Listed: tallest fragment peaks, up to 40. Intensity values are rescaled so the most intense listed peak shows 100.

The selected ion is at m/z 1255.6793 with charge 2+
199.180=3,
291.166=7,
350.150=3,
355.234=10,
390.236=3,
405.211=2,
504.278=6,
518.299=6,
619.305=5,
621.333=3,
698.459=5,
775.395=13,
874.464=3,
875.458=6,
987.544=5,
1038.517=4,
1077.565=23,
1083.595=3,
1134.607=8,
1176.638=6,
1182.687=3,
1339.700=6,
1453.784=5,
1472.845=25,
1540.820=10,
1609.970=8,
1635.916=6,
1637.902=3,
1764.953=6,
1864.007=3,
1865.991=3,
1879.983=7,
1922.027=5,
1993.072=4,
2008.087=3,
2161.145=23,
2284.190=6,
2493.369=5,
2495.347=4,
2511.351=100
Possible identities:
#1 IIQYLDEYPKLFLVGVDNVGSK: high
Elemental formula: C118H184N26O34
Precursor error: -1.1 ppm
Bond coverage: 15 of 21
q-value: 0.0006
From protein: 60S acidic ribosomal protein P0 (NEMVEDRAFT_v1g237425, A7SQ36)
Species: Nematostella vectensis
Measured neutral mass: 2509.344 Da
Fragment matches: 1472.845 -> y14; 775.395 -> y8; 355.234 -> b3; 1134.607 -> y11; 291.166 -> y3; 1879.983 -> y17; 1635.916 -> y15; 2284.190 -> y20; 875.458 -> b7; 518.299 -> b4; 1764.953 -> y16; 504.278 -> y5; 619.305 -> y6; 698.459 -> internal PKLFLV; 987.544 -> y10; 1038.517 -> b8; 1993.072 -> y18; 874.464 -> y9; 199.180 -> a2; 390.236 -> y4; 405.211 -> internal IQY

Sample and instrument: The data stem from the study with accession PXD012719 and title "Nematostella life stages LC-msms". Source species: Nematostella vectensis. The protein sample was treated with trypsin for digestion. Acquisition was done on Q Exactive. Multiply charged fragments may be listed at their singly charged m/z, since the data were charge-deconvoluted.